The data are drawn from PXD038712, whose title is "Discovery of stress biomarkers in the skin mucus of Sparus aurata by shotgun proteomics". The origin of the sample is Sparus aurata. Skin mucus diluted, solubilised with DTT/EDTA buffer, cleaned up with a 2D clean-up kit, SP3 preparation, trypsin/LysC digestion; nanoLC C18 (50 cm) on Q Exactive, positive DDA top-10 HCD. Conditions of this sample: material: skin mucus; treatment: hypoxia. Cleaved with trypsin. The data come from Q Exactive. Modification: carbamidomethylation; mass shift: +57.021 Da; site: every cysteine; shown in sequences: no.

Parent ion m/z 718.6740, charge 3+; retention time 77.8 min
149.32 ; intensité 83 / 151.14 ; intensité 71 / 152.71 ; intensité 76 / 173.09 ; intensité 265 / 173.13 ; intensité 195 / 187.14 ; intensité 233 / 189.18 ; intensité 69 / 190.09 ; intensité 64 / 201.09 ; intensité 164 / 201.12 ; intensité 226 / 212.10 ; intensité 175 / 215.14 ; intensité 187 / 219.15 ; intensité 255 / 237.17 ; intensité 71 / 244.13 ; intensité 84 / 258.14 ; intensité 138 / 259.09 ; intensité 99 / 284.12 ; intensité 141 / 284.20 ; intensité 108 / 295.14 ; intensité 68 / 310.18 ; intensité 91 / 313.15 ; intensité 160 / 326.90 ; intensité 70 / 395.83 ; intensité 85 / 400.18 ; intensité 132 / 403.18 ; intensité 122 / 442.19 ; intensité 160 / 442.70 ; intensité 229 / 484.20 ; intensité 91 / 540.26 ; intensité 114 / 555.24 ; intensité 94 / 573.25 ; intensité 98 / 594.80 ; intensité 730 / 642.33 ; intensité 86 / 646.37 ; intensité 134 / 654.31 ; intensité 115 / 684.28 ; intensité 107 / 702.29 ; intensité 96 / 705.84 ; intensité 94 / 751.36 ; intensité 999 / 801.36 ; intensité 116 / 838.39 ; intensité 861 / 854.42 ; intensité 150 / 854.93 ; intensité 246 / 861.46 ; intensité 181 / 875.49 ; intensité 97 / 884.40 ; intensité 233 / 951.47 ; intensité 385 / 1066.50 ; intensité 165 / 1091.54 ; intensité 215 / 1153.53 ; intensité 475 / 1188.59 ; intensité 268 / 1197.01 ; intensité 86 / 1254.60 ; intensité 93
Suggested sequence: TAAEAEEVTVSDLSPNTEYK (99%)
Elemental formula: C91H144N22O38
Mass error: -0.5 ppm
Bonds covered: 13 of 19
Neutral mass: 2153.000 Da
Labelled peaks:
- y2, 310.18
- y4, 540.26
- y5, 654.31
- y6, 751.36
- y7, 838.39
- y8, 951.47
- y9, 1066.50
- y10, 1153.53
- b2, 173.09
- b3, 244.13
- b6, 573.25
- b7, 702.29
- b8, 801.36
- b6-H2O, 555.24
- b7-H2O, 684.28
- b9-H2O, 884.40
- int. VT-CO, 173.13
- int. AE, 201.09
- int. VT, 201.12
- int. PN, 212.10
- int. EE, 259.09
- int. PNT-H2O, 295.14
- int. PNT, 313.15
- int. SPNT, 400.18
- int. TVSD, 403.18
- int. PNTE, 442.19